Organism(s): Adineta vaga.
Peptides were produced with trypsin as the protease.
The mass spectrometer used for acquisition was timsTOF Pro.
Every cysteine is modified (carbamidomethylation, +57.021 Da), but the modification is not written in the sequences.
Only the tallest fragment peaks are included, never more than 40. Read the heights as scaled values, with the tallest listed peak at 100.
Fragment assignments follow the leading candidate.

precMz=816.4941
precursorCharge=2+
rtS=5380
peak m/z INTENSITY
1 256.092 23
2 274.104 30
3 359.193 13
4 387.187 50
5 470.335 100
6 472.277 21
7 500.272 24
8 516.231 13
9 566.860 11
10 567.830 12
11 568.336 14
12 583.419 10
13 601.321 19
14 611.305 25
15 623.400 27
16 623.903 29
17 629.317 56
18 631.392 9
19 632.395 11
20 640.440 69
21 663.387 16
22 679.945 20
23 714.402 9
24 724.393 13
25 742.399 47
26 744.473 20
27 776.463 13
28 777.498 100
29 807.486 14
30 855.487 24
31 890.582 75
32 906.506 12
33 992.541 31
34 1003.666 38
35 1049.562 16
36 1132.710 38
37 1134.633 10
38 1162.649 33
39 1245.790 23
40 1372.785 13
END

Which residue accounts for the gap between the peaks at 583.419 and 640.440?
The gap amounts to 57.021; the matching residue is glycine (G) at residue mass 57.021.

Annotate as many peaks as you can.
y4+: 470.335
y5+: 583.419
y6+: 640.440
y7+: 777.498
y8+: 890.582
y9+: 1003.666
y10+: 1132.710
y10++: 566.860
y11+: 1245.790
y11++: 623.400
y12++: 679.945
b3+: 274.104
b4+: 387.187
b5+: 500.272
b6+: 629.317
b7+: 742.399
b8+: 855.487
b9+: 992.541
b10+: 1049.562
b11+: 1162.649
b13+: 1372.785
b3-H2O+: 256.092
b6-H2O+: 611.305
b7-H2O+: 724.393
a4+: 359.193
a5+: 472.277
a6+: 601.321
a7+: 714.402
parent-H2O++: 807.486
y11++ iso1: 623.903

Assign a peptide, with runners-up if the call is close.
- GSEILEILHGLPLIK | very high

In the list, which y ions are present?
y4, y5, y6, y7, y8, y9, y10, y11 and y12.